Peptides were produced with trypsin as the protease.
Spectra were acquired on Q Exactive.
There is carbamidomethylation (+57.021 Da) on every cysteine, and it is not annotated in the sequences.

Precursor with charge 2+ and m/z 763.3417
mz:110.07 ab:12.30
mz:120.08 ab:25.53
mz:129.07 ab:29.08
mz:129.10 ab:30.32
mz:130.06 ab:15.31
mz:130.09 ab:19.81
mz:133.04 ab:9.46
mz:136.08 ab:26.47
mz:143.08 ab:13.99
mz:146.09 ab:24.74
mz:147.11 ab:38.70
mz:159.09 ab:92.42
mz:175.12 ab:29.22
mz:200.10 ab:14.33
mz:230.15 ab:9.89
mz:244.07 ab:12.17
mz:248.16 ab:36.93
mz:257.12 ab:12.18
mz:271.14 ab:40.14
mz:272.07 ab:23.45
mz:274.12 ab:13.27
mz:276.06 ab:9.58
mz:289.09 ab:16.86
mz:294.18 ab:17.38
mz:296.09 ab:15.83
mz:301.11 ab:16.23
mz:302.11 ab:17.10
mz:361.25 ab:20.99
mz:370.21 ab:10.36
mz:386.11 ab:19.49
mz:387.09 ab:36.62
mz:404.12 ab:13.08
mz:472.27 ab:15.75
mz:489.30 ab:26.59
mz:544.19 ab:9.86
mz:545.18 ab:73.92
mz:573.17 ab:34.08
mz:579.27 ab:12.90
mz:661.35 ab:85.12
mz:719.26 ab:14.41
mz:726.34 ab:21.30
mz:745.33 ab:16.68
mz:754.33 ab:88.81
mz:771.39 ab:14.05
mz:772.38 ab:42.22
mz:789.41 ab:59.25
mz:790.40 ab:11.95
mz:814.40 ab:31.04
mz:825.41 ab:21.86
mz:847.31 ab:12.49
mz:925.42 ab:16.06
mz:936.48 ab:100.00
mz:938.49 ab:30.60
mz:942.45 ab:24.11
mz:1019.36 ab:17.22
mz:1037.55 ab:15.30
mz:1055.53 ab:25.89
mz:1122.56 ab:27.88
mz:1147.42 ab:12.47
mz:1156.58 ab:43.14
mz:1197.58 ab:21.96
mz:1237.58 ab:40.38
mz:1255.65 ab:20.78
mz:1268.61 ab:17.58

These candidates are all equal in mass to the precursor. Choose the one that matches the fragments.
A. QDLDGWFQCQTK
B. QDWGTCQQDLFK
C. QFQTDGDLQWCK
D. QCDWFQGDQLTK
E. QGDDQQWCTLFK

D, that is, QCDWFQGDQLTK. b and y ions that find a matching peak: 2 for A, 2 for B, 1 for C, 11 for D and 4 for E.

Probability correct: 0.99
Assignments: 147.11 is y1, 248.16 is y2, 361.25 is y3, 489.30 is y4, 661.35 is y6, 789.41 is y7, 936.48 is y8, 1122.56 is y9, 1237.58 is y10, 289.09 is b2, 404.12 is b3, 129.10 is y1-H2O, 130.09 is y1-NH3, 230.15 is y2-H2O, 472.27 is y4-NH3, 771.39 is y7-H2O, 772.38 is y7-NH3, 272.07 is b2-NH3, 386.11 is b3-H2O, 387.09 is b3-NH3, 573.17 is b4-NH3, 719.26 is b5-H2O, 847.31 is b6-H2O, 1019.36 is b8-H2O, 1147.42 is b9-H2O, 754.33 is parent-H2O++, 274.12 is internal DW-CO, 276.06 is internal CD, 301.11 is internal QGD, 302.11 is internal DW, 120.08 is immonium F, 133.04 is immonium C(cam), 159.09 is immonium W